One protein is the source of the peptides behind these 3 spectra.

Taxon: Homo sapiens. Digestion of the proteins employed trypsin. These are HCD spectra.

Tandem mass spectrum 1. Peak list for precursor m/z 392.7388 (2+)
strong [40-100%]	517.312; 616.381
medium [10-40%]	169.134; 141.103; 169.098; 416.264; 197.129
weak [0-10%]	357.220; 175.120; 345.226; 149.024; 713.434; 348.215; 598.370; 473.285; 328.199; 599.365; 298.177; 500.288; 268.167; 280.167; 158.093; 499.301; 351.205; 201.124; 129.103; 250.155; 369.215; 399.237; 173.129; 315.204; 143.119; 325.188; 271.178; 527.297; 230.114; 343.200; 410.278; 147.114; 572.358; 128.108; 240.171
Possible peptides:
1) APVTAGLR [almost certain]
Marked peaks:
a2+: 141.103
y1-NH3+: 158.093
b2+: 169.098
internal-PV-CO: 169.134
internal-VT-CO: 173.129
y1+: 175.120
internal-PV: 197.129
internal-VT: 201.124
internal-TAG: 230.114
a3+: 240.171
b3-H2O+: 250.155
b3+: 268.167
y2-NH3+: 271.178
internal-PVT-H2O: 280.167
internal-PVT: 298.177
y3-NH3+: 328.199
internal-TAGL: 343.200
y3+: 345.226
y7-H2O++: 348.215
b4-H2O+: 351.205
y7++: 357.220
b4+: 369.215
y4-NH3+: 399.237
y4+: 416.264
y5-H2O+: 499.301
y5-NH3+: 500.288
y5+: 517.312
y6-H2O+: 598.370
y6+: 616.381
y7+: 713.434

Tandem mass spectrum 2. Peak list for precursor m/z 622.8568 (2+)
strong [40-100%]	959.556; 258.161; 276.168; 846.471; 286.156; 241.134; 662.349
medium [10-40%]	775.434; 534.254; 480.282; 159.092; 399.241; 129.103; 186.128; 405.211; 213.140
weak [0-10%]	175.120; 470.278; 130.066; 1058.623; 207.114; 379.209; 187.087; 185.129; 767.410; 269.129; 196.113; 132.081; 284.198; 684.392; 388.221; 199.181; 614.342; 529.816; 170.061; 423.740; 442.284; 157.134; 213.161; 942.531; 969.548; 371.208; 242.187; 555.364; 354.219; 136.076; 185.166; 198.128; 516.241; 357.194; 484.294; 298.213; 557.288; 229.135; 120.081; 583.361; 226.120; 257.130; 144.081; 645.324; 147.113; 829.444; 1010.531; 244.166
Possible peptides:
1) WVLALKEETR [almost certain]
Marked peaks:
internal-LA-CO: 157.134
imm. W: 159.092
y1+: 175.120
internal-LA: 185.129
internal-VL-CO: 185.166
internal-VL: 213.161
internal-LK: 242.187
a2+: 258.161
y2+: 276.168
internal-VLA: 284.198
b2+: 286.156
internal-LAL: 298.213
y6++: 388.221
b3+: 399.241
y3+: 405.211
y7++: 423.740
a4+: 442.284
b4+: 470.278
y8++: 480.282
y4-H2O+: 516.241
y9++: 529.816
y4+: 534.254
a5+: 555.364
b5+: 583.361
prec-NH3++: 614.342
y5-NH3+: 645.324
y5+: 662.349
y6+: 775.434
y7-NH3+: 829.444
y7+: 846.471
y8-NH3+: 942.531
y8+: 959.556
b8+: 969.548
y9+: 1058.623

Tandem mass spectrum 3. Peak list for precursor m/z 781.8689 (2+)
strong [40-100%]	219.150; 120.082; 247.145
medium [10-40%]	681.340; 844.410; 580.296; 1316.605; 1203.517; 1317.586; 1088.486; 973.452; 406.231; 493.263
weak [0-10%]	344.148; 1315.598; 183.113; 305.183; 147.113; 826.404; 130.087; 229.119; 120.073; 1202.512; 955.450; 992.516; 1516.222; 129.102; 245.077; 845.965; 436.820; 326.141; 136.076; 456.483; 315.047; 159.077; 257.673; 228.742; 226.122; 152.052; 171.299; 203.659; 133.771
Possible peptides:
1) FVLDDQ[Deamidated]YTSSTGTK [almost certain]
Marked peaks:
imm. F: 120.082
y1-H2O+: 129.102
y1-NH3+: 130.087
imm. Y: 136.076
y1+: 147.113
internal-TG: 159.077
a2+: 219.150
internal-LD: 229.119
internal-DQ[Deamidated]: 245.077
b2+: 247.145
y3+: 305.183
internal-LDD: 344.148
y4+: 406.231
y5+: 493.263
y6+: 580.296
y7+: 681.340
y8-H2O+: 826.404
y8+: 844.410
y9-H2O+: 955.450
y9+: 973.452
y10+: 1088.486
y11+: 1203.517

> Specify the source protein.
Tyrosine-protein kinase ITK/TSK (ITK, Q08881).

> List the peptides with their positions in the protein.
WVLALKEETR (102-111), APVTAGLR (345-352), FVLDDQYTSSTGTK (506-519).

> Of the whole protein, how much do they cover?
Coverage by residue: 32 of 620 (5%).